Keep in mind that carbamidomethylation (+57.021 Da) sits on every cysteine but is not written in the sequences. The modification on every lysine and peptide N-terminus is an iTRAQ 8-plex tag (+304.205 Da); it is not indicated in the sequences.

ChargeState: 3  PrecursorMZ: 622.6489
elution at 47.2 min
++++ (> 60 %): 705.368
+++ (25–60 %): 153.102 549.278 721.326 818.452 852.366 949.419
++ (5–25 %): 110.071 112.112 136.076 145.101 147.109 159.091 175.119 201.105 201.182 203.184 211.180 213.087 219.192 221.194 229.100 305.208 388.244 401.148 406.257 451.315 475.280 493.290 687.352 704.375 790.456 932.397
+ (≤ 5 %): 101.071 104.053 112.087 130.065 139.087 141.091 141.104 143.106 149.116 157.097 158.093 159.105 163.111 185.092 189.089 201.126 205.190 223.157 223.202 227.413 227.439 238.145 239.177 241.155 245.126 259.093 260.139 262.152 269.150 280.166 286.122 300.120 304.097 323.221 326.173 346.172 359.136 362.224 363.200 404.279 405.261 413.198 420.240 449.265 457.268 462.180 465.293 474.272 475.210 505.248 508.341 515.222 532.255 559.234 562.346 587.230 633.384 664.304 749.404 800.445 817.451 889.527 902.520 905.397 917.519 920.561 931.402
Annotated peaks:
175.119 y1
262.152 y2
363.200 y3
549.278 y4
664.304 y5
721.326 y6
852.366 y7
949.419 y8
475.210 y8(2+)
406.257 b1
493.290 b2
705.368 b4
818.452 b5
917.519 b6
158.093 y1-17
245.126 y2-17
346.172 y3-17
532.255 y4-17
931.402 y8-18
932.397 y8-17
475.280 b2-18
687.352 b4-18
800.445 b5-18
465.293 a2
562.346 a3
790.456 a5
889.527 a6
157.097 int. SP-28
185.092 int. SP
189.089 int. TS
201.105 int. PM-28
213.087 int. PD
229.100 int. PM
286.122 int. PMG
300.120 int. SPD
304.097 int. MGD
326.173 int. PDL
359.136 int. GDW
401.148 int. PMGD
587.230 int. PMGDW
104.053 M immonium
112.087 R-17 immonium
159.091 W immonium
Top hit: TSPDLVPMGDWTSR (99%)
Chemical formula: C74[13C]7H128N21[15N]O26S; Calculated monoisotopic mass: 1864.9296 Da; Precursor error: -2.5 ppm; Bond coverage: 12 of 13

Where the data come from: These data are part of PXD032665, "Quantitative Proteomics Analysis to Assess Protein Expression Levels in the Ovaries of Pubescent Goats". Sample origin: Capra hircus. The sample was digested using trypsin. The instrument was Q Exactive HF.